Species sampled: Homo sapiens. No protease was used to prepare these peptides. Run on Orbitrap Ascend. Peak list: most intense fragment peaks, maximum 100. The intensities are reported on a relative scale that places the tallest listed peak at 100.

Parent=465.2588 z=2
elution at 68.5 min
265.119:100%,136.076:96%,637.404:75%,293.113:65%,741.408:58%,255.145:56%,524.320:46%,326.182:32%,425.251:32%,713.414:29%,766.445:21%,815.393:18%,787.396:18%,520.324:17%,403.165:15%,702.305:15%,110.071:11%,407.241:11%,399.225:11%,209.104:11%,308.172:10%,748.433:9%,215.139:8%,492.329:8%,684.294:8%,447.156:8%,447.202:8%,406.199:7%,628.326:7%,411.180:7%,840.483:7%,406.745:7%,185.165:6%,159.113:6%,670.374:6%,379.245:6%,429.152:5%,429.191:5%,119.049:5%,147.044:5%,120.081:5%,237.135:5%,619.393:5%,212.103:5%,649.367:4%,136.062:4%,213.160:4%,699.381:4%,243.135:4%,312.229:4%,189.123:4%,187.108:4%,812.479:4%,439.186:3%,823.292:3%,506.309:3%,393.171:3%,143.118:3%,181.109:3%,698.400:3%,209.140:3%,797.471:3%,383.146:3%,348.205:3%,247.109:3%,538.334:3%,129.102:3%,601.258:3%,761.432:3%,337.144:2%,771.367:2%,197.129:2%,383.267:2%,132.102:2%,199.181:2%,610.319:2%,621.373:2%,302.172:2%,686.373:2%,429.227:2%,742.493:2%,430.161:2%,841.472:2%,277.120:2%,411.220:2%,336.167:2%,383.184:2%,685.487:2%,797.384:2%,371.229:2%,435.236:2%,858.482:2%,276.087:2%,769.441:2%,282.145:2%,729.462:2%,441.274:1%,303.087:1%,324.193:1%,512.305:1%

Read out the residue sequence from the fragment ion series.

Taking the precursor at m/z 465.2588 with its charge of 2+, we get a neutral mass of 928.503 Da.

y-ion series, C-terminus onward, starting at 19.018 (water plus a proton):
y2 255.145: +236.127 = a gap that could be H + V
y3 326.182: +71.037 = A
y4 425.251: +99.069 = V
y5 524.320: +99.069 = V
y6 637.404: +113.084 = L/I
y7 766.445: +129.041 = E
Subtracting the last y ion from MH+: 163.07 = Y

b ladder as read from the N-terminus, with a proton (1.007) as the base:
b2 293.113: +292.106 = a gap that could be E + Y
b3 406.199: +113.086 = L/I

The steps fix YELVVA[236.127 Da], where a mass stands for residues that they leave open. Read L as L or I.

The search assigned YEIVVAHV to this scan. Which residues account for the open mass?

HV accounts for the 236.127 gap (calc. 236.127).
Peptide mass: 928.502 Da (calculated).

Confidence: confident
Fragment annotation: 110.071: Imm-H, 136.076: Imm-Y, 181.109: AH-CO internal, 185.165: IV-CO internal, 209.104: AH internal, 213.160: IV internal, 215.139: EI-CO internal, 237.135: y2-H2O, 243.135: EI internal, 255.145: y2, 265.119: a2, 293.113: b2, 308.172: y3-H2O, 312.229: IVV internal, 326.182: y3, 383.267: IVVA internal, 406.199: b3, 407.241: y4-H2O, 425.251: y4, 441.274: EIVV internal, 524.320: y5, 637.404: y6, 748.433: y7-H2O, 766.445: y7